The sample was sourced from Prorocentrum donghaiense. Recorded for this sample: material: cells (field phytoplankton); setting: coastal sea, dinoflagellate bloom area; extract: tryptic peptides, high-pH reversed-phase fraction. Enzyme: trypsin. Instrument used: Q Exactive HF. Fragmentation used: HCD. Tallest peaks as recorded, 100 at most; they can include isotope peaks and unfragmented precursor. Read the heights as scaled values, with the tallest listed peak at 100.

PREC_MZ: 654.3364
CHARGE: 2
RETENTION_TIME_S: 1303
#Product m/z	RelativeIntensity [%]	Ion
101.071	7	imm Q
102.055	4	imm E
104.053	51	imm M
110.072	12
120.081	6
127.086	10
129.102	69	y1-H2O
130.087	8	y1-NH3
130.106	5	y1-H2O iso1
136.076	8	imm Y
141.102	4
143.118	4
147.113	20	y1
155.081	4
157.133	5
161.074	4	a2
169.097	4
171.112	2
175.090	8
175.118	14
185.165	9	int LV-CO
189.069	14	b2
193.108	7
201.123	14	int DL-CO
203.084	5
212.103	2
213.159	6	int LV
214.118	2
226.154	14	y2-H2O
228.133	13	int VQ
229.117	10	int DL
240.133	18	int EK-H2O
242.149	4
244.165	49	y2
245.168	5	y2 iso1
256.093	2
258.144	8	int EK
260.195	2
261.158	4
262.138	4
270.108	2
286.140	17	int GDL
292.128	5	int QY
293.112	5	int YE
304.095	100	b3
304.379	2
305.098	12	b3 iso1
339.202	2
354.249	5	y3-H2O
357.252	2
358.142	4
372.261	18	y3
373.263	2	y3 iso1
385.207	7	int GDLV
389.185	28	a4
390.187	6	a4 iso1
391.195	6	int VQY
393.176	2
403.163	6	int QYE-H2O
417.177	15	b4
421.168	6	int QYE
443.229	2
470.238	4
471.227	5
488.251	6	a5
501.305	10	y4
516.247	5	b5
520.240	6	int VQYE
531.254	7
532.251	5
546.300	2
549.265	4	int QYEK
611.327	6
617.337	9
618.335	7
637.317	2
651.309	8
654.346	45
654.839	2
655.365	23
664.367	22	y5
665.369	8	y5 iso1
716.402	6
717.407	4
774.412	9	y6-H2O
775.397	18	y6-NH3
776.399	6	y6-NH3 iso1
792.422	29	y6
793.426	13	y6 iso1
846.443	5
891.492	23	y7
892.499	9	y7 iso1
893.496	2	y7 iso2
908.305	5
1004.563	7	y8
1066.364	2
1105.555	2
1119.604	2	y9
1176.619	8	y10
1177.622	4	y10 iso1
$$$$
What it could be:
1. MGDLVQYEKPK: 99%
Theoretical neutral mass: 1306.6591 Da; Precursor mass error: -0.7 ppm; Explained intensity: 74%; Cleavages seen: 10 of 10; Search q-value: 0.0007; Observed mass: 1306.658 Da; Order not shown by the fragments: none